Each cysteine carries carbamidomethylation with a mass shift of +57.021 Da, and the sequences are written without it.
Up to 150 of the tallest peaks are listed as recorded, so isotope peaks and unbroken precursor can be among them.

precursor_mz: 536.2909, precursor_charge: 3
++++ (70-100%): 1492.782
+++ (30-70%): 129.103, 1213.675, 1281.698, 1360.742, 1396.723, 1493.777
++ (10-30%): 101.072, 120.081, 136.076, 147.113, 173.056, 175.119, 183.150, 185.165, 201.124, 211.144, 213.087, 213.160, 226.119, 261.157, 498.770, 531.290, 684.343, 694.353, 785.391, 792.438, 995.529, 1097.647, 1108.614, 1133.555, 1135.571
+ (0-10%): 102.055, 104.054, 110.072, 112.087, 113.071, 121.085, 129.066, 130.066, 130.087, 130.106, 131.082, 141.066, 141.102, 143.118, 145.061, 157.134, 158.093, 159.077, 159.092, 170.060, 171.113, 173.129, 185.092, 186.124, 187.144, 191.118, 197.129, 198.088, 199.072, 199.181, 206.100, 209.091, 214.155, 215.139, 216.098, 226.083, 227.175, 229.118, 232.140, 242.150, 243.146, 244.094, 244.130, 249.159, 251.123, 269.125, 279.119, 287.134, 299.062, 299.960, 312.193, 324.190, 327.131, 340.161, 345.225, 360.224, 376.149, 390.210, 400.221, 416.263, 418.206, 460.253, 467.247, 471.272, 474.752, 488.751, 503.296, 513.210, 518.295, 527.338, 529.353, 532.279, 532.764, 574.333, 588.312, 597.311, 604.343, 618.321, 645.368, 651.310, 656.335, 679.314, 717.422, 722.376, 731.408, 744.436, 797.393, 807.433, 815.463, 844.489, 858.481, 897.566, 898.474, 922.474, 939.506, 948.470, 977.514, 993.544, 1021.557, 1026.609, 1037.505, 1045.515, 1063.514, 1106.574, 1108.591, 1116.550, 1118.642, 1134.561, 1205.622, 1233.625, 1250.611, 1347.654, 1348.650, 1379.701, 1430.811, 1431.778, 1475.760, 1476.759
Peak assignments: [(1396.723, "y_12"), (129.103, "y_1-H2O"), (1281.698, "y_11"), (261.157, "y_2"), (136.076, "immonium Y"), (120.081, "immonium F"), (147.113, "y_1"), (183.150, "a_2"), (211.144, "b_2"), (130.087, "y_1-NH3"), (244.130, "y_2-NH3"), (1118.642, "y_10"), (1379.701, "y_12-NH3"), (518.295, "y_5"), (815.463, "y_8"), (131.082, "y_2++"), (1476.759, "y_13-NH3"), (1475.760, "y_13-H2O"), (360.224, "y_3"), (121.085, "immonium F isotope"), (376.149, "int(PDY)"), (488.751, "b_8++"), (112.087, "immonium R-NH3"), (130.106, "y_1-H2O isotope"), (243.146, "y_2-H2O")]
Match: LPDYFRPSLSAVNK (confident, 99%)
PTMs: none
Formula: C74H115N19O21
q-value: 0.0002
Protein: Lysine decarboxylase-like protein (Tb05.30H13.580, Q57VB7)
Position in protein: 147-160
Precursor neutral mass: 1605.851 Da
Order taken from the database: L1-P2, F5-R6, P7-S8, S10-A11

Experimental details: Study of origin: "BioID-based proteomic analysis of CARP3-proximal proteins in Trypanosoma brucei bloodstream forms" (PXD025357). Sample organism: Trypanosoma brucei. Sample conditions: material: cells; time: bloodstream form. Cleaved with trypsin. The instrument in this experiment was Q Exactive. Fragment m/z values are singly charged equivalents where a charge could be assigned, and as recorded otherwise.